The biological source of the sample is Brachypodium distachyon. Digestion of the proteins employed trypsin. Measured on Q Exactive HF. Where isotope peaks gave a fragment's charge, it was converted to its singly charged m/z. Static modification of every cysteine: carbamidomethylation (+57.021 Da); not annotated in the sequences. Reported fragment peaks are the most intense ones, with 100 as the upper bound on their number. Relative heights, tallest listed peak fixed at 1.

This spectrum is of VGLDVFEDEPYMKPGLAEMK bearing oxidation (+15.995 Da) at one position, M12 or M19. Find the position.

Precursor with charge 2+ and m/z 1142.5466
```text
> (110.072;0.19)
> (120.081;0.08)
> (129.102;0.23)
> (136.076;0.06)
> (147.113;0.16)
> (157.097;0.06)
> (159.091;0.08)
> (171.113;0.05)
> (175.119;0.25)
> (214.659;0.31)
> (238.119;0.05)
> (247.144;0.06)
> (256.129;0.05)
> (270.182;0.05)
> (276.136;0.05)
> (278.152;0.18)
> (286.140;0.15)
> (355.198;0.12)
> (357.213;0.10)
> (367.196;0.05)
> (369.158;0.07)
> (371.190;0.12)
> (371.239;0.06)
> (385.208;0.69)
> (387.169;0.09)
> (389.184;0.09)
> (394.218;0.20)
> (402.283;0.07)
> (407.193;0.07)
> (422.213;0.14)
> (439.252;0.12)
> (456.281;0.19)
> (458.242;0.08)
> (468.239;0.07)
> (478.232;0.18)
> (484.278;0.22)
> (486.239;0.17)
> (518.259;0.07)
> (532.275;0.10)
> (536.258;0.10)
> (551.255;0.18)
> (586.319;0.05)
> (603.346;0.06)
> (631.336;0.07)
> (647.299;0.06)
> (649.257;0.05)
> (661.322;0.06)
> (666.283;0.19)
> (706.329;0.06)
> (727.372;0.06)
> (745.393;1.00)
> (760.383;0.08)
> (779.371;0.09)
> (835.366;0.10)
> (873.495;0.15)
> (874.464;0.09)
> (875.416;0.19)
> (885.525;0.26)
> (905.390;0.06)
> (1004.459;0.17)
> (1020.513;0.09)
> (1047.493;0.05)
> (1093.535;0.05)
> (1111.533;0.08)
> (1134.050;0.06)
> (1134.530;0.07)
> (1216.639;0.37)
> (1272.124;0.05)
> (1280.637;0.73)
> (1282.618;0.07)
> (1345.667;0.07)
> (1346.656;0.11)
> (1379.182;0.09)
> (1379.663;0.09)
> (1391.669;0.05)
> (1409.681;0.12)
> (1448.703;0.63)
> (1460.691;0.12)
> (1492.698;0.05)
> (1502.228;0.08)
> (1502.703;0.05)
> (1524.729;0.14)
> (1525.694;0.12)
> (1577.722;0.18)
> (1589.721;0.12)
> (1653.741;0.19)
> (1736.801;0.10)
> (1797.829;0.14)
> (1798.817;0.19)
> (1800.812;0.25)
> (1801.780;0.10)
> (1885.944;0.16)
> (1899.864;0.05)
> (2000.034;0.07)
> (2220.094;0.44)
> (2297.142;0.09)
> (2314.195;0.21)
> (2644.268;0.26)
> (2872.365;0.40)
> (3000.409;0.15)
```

y2 at 278.152, y4 at 478.232 and y7 at 745.393 can be matched with the modification on M12, but not with it on M19. M12 bears the modification, and the peptide is VGLDVFEDEPYM[Oxidation]KPGLAEMK.

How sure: 0.99
Peak annotations: imm F at 120.081 | a2 at 129.102 | imm Y at 136.076 | y1 at 147.113 | b2 at 157.097 | b3 at 270.182 | y2 at 278.152 | GLD internal at 286.140 | a4 at 357.213 | b4-H2O at 367.196 | GLAE internal at 371.190 | b4 at 385.208 | y3-H2O at 389.184 | y3 at 407.193 | a5 at 456.281 | y4 at 478.232 | b5 at 484.278 | a6 at 603.346 | b6 at 631.336 | y7-H2O at 727.372 | y7 at 745.393 | b7 at 760.383 | y8 at 873.495 | b8 at 875.416 | b9 at 1004.459 | y9 at 1020.513 | precursor-NH3(2+) at 1134.050 | y11-CH4SO at 1216.639 | y11 at 1280.637 | y12-H2O at 1391.669 | y12 at 1409.681 | y13 at 1524.729 | y14 at 1653.741 | y15 at 1800.812 | y16 at 1899.864